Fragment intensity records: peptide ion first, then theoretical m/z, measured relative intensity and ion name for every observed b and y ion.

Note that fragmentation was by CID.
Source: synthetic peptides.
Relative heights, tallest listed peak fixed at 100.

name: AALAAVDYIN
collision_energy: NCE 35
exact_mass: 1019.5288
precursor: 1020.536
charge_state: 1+
productMz: [398.240,497.308,612.335,623.304,694.341,765.378,775.398,878.462,888.483]
int: [1,5,4,3,3,3,48,3,100]
assignment: ["b5","b6","b7","y5","y6","y7","b8","y8","b9"]

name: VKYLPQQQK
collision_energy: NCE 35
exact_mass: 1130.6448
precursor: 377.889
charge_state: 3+
productMz: [147.113,202.119,228.171,252.663,275.171,301.189,314.674,365.218,371.216,391.234,403.230,429.248,452.748,493.277,504.318,516.795,531.289,601.371,628.341,729.429]
int: [6,1,14,4,5,11,100,50,5,3,32,4,32,8,40,68,18,2,24,2]
assignment: ["y1","y3++","b2","b4++","y2","b5++","y5++","b6++","y6++","b3","y3","b7++","y7++","b8++","b4","y8++","y4","b5","y5","b6"]

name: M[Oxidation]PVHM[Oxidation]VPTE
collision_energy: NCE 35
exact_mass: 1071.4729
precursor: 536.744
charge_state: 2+
productMz: [249.108,344.164,346.161,364.167,412.693,445.229,463.226,481.223,628.258,727.327,729.324,824.379,828.392,925.445]
int: [6,2,83,2,8,2,29,6,3,100,5,1,1,6]
assignment: ["y2","b3","y3","b6++","b7++","y4","y8++","b4","b5","b6","y6","b7","y7","y8"]

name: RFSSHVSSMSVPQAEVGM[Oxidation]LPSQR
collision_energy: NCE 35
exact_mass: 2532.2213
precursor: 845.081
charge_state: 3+
productMz: [300.677,303.178,304.177,357.688,390.210,401.204,444.720,452.239,478.241,487.262,510.240,516.761,552.279,553.756,600.346,603.290,615.300,616.309,651.817,664.835,714.368,715.846,747.382,751.364,757.885,801.400,804.403,815.886,823.405,865.420,888.432,893.931,903.472,910.438,967.448,1019.473,1023.990,1028.501,1032.514,1072.517,1103.551,1106.505,1115.533,1180.062,1189.067,1205.573,1231.610,1302.626,1328.663,1427.731,1430.685,1514.763]
int: [1,2,2,4,3,5,7,1,1,29,7,3,3,13,11,14,7,5,6,100,23,14,12,29,2,13,35,35,38,30,1,9,11,5,18,4,29,4,10,7,11,4,7,9,5,58,7,1,52,3,1,1]
assignment: ["y5++","y2","b2","b6++","y3","b7++","b8++","y8++","b4","y4","b9++","y9++","y10++","b10++","y5","b11++","b5","y11++","b12++","y12++","b6","b13++","y6","b14++","y14++","b7","y7","b15++","y15++","b16++","b8","b17++","y8","y17++","b18++","b9","b19++","y19++","y9","b20++","y10","b10","y21++","b22++","y22++","b11","y11","b12","y12","y13","b13","y14"]

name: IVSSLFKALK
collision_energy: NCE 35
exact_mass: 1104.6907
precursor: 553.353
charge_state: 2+
productMz: [213.160,260.197,300.192,331.234,387.224,403.760,447.276,459.329,496.811,500.308,606.397,647.376,719.481,775.471,806.513,846.508,893.545,959.592,992.614]
int: [16,2,3,6,1,2,53,4,20,3,18,2,7,2,11,5,100,12,3]
assignment: ["b2","y2","b3","y3","b4","y7++","y8++","y4","y9++","b5","y5","b6","y6","b7","y7","b8","y8","b9","y9"]

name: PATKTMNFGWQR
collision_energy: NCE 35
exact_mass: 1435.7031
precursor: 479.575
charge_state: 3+
productMz: [169.097,175.119,245.132,270.145,273.643,303.178,315.668,347.177,372.689,398.240,404.198,446.223,489.257,499.287,546.278,567.774,584.290,630.328,631.803,634.814,670.332,693.347,744.371,807.390,891.439,938.430,1039.478]
int: [8,5,3,3,2,13,2,11,4,3,2,9,24,2,85,2,7,4,3,100,88,26,5,9,1,2,7]
assignment: ["b2","y1","y3++","b3","y4++","y2","b6++","y5++","b7++","b4","y6++","b8++","y3","b5","y4","b10++","y9++","b6","b11++","y10++","y11++","y5","b7","y6","b8","y7","y8"]

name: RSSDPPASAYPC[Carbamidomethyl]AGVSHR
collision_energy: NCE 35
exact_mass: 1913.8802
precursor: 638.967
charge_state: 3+
productMz: [312.178,313.672,320.656,356.175,393.687,399.210,435.209,442.214,446.199,498.278,516.741,523.745,543.252,555.300,559.264,565.267,602.780,626.337,680.801,709.312,711.342,735.351,758.846,786.368,798.374,802.362,869.411,870.892,883.420,1032.474,1046.484]
int: [1,1,2,2,2,11,13,85,40,2,19,19,5,13,3,3,3,12,3,4,5,69,5,9,4,1,46,19,100,34,6]
assignment: ["y2","y6++","b6++","b7++","y7++","y3","b9++","y8++","b4","y4","b10++","y9++","b5","y5","y10++","b11++","y11++","y6","b13++","b14++","b7","y14++","b15++","y7","b8","b16++","b9","b17++","y8","b10","y9"]